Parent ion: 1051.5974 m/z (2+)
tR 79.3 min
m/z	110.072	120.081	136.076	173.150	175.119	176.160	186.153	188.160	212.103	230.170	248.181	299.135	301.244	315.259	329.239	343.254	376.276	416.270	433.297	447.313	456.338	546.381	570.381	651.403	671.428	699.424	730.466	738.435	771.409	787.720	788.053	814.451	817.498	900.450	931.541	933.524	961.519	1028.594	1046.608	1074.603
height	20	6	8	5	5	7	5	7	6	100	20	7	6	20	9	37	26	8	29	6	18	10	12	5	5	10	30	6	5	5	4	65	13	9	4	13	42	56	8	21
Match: (tmt)-LLNEDFIPNSPSLGK(tmt)
Certainty: very strong, 99%
Could also be: none found
Mods: a TMT 6/10/11-plex tag on the N-terminus and a TMT 6/10/11-plex tag on K15 | Molecular formula: C90[13C]8H158N20[15N]2O28 | Mass error: -1.1 ppm | Matched intensity: 81% | Bonds covered: 13 of 14 | Neutral mass: 2101.180 Da | Residues whose order the peaks leave open: P11-S12
Fragment annotation:
whole tag	230.170
b5	814.451
y8	1028.594
b6	961.519
b1	343.254
y5	730.466
y2	433.297
y1	376.276
b7	1074.603
a1	315.259
b2	456.338
y6	817.498
a6	933.524
b3	570.381
y3	546.381
b4	699.424
a7	1046.608
y2-17	416.270
int. PNS	299.135
immonium F	120.081
int. PN	212.103
a4	671.428
y7	931.541
Probably co-isolated: (tmt)-VSPEEELQGLDIGEHGMEAYSGFAK(tmt) [z=3] - y2 447.313, y4 651.403, y5 738.435, b5 771.409, b6 900.450

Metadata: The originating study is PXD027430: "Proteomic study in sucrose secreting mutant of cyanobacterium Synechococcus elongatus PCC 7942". The sample under study is from Synechococcus elongatus PCC 7942 = FACHB-805. Sample conditions: strain: PCC 7942. Peptides were generated by digestion with trypsin. Data acquired on Q Exactive HF.